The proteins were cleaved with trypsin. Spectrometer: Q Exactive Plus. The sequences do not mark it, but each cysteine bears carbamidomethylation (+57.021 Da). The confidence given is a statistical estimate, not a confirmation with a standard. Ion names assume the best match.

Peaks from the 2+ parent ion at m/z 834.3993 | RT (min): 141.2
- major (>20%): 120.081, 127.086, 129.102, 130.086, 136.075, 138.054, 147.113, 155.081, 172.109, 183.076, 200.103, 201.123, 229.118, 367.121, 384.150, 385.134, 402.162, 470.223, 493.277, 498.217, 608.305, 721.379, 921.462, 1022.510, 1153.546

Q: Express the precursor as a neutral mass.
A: The neutral mass is 1666.784 Da, from (m/z − 1.00728) × 2.

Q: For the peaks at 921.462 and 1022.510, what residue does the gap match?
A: The step is 101.048; threonine (T) has residue mass 101.048 and matches it.

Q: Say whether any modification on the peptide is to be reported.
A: Modifications to report: none.

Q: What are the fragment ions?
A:
y1 +K 147.113
y4 +FAQ 493.277
y5 +D 608.305
y6 +L 721.379
y8 +EA 921.462
y9 +T 1022.510
y10 +M 1153.546
b2 +QA 200.103
b4 +SD 402.162
y1-H2O 129.102
y1-NH3 130.086
b2-NH3 183.076
b4-H2O 384.150
b4-NH3 385.134
b5-NH3 498.217
a2 172.109
internal-DI-CO 201.123
internal-DI 229.118
imm. F 120.081

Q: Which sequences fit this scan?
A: QASDIMTEALDFAQK
Certainty: high
Competing matches: none in contention

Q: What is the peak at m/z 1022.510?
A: The ion y9 gives the peak at m/z 1022.510; it corresponds to the last 9 residues (TEALDFAQK), charge 1+.

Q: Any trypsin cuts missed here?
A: Zero missed sites.